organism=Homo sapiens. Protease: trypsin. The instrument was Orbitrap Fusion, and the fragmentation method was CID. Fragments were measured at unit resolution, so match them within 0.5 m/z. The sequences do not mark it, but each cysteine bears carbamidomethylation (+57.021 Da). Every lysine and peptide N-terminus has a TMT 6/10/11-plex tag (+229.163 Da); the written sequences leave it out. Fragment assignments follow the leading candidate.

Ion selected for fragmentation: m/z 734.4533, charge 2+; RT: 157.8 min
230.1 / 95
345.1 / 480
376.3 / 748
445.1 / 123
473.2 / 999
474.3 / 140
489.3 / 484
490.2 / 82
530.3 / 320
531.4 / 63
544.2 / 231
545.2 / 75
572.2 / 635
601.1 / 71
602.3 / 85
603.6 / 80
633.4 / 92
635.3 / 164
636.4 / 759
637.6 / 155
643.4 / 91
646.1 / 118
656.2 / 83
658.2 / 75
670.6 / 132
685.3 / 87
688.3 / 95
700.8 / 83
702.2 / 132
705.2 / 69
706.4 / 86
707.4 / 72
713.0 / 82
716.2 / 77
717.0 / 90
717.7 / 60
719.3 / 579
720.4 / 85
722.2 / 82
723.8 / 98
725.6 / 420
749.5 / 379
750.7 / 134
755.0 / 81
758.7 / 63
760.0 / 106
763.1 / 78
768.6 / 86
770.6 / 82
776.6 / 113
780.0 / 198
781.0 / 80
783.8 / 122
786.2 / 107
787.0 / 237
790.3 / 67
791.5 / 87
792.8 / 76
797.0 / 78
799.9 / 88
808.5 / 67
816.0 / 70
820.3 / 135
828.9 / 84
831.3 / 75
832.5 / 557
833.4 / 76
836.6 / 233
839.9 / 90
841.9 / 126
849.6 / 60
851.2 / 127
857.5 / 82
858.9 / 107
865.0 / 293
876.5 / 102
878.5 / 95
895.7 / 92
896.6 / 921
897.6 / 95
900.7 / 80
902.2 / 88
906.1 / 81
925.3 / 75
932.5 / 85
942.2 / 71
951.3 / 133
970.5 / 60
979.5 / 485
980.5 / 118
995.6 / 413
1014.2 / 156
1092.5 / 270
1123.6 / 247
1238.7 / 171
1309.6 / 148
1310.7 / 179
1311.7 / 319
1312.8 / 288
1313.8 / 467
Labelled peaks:
b1: 345.1
y1: 376.3
a2: 445.1
b2: 473.2
b2 isotope: 474.3
y2: 489.3
y2 isotope: 490.2
a3: 544.2
b3: 572.2
y3: 636.4
y3 isotope: 637.6
b4: 719.3
b4 isotope: 720.4
p-H2O 2+: 725.6
y4: 749.5
b5: 832.5
b5 isotope: 833.4
y5: 896.6
y5 isotope: 897.6
b6: 979.5
b6 isotope: 980.5
y6: 995.6
b7: 1092.5
y7: 1123.6
Candidate sequences:
* DQVFIFLK (confidence 99%)
Modifications: only the fixed ones; Calculated monoisotopic mass: 1466.8903 Da; Explained intensity: 52%; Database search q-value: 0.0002; From protein: General transcription factor 3C polypeptide 1 (GTF3C1, Q12789); Residues: 990-997; Measured neutral mass: 1466.892 Da